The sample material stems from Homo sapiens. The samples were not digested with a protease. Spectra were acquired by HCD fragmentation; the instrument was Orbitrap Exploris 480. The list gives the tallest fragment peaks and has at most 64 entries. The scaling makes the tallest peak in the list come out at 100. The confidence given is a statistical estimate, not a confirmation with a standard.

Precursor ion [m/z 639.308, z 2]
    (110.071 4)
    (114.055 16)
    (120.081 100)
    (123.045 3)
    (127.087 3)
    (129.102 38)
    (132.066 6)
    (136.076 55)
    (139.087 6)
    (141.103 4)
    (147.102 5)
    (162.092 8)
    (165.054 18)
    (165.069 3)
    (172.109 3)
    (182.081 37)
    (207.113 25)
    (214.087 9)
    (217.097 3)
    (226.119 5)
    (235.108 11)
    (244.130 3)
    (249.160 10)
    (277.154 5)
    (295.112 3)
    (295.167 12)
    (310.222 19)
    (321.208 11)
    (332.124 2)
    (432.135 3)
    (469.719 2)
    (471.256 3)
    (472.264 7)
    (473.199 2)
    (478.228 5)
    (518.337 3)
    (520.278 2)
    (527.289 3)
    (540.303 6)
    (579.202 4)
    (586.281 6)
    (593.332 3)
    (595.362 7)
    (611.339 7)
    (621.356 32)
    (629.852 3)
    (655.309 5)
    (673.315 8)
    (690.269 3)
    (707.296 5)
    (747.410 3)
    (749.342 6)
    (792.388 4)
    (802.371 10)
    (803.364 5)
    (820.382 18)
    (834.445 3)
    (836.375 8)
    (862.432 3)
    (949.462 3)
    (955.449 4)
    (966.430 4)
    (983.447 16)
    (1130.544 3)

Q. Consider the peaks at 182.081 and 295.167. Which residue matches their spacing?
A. A difference of 113.086 is observed; it matches leucine or isoleucine (L/I), residue mass 113.084.

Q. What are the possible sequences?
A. FSDNDKLYLY (0.99)

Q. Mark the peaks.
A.
120.081	Imm-F
136.076	Imm-Y
182.081	y1
207.113	a2
217.097	b2-H2O
235.108	b2
244.130	internal DK
277.154	y2-H2O
295.167	y2
332.124	b3-H2O
432.135	internal SDND
471.256	internal NDKL
473.199	internal DNDK
518.337	internal KLYL
520.278	internal DKLY
579.202	b5
690.269	b6-NH3
707.296	b6
792.388	a7
802.371	b7-H2O
803.364	b7-NH3
820.382	b7
955.449	a8
966.430	b8-NH3
983.447	b8
1130.544	y9

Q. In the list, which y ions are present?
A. y1, y2 and y9.

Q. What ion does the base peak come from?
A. m/z 120.081 = Imm-F; the immonium ion of phenylalanine.